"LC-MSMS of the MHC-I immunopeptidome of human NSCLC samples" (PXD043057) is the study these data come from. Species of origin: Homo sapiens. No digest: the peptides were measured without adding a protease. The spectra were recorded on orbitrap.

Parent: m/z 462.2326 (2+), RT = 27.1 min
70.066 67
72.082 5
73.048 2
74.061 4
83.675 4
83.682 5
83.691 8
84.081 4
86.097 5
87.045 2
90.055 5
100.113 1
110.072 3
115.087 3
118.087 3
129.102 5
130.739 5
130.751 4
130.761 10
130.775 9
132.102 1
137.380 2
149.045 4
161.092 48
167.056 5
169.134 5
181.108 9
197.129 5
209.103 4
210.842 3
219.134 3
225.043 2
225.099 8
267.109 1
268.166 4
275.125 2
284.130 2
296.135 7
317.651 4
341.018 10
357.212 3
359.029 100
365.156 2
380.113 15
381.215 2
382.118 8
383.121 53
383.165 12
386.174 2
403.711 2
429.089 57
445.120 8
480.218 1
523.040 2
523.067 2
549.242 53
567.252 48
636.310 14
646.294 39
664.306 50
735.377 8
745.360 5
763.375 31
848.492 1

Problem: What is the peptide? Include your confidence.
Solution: SHASPSPVAA, very high

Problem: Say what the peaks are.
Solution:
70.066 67 P immonium
72.082 5 V immonium
73.048 2 none
74.061 4 none
83.675 4 none
83.682 5 none
83.691 8 none
84.081 4 none
86.097 5 none
87.045 2 none
90.055 5 y1
100.113 1 none
110.072 3 H immonium
115.087 3 none
118.087 3 none
129.102 5 none
130.739 5 none
130.751 4 none
130.761 10 none
130.775 9 none
132.102 1 none
137.380 2 none
149.045 4 none
161.092 48 y2
167.056 5 none
169.134 5 int(PV-CO)
181.108 9 int(HA-CO)
197.129 5 int(PV)
209.103 4 int(HA)
210.842 3 none
219.134 3 none
225.043 2 none
225.099 8 b2
267.109 1 none
268.166 4 int(PVA)
275.125 2 b6-H2O++
284.130 2 b6++
296.135 7 b3
317.651 4 none
341.018 10 none
357.212 3 y4
359.029 100 none
365.156 2 b4-H2O
380.113 15 none
381.215 2 int(PSPV)
382.118 8 none
383.121 53 none
383.165 12 b4
386.174 2 none
403.711 2 none
429.089 57 none
445.120 8 none
480.218 1 b5
523.040 2 none
523.067 2 none
549.242 53 b6-H2O
567.252 48 b6
636.310 14 a7
646.294 39 b7-H2O
664.306 50 b7
735.377 8 a8
745.360 5 b8-H2O
763.375 31 b8
848.492 1 none